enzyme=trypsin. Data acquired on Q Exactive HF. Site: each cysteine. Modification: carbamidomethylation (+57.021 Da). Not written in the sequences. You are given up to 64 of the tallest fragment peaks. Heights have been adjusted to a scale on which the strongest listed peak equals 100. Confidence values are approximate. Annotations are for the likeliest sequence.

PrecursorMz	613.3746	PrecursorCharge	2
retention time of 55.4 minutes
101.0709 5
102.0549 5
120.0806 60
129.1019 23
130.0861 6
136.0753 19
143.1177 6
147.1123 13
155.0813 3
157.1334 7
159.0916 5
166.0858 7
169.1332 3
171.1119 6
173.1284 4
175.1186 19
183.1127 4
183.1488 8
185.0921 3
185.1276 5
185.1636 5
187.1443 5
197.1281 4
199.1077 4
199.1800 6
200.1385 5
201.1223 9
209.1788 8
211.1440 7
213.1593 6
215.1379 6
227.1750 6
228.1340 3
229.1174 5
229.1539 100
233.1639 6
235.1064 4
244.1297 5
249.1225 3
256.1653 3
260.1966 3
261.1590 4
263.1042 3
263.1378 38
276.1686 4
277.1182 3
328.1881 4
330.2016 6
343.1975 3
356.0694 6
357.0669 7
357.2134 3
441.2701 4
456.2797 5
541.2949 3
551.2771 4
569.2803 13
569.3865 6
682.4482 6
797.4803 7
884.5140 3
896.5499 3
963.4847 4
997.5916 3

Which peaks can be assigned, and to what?
229.1539  y2 +PL
330.2016  y3 +T
244.1297  b2 +KD
343.1975  b3 +V
456.2797  b4 +L
682.4482  b6 +LI
797.4803  b7 +D
896.5499  b8 +V
997.5916  b9 +T
211.1440  y2-H2O
328.1881  int. DVL
441.2701  int. DVLL

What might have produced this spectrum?
KDVLLIDVTPL
Confidence: high, 99%
Lower-ranked matches: none

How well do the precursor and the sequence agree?
The calculated m/z equals 613.3737; accordingly, the error equals +1.4 ppm.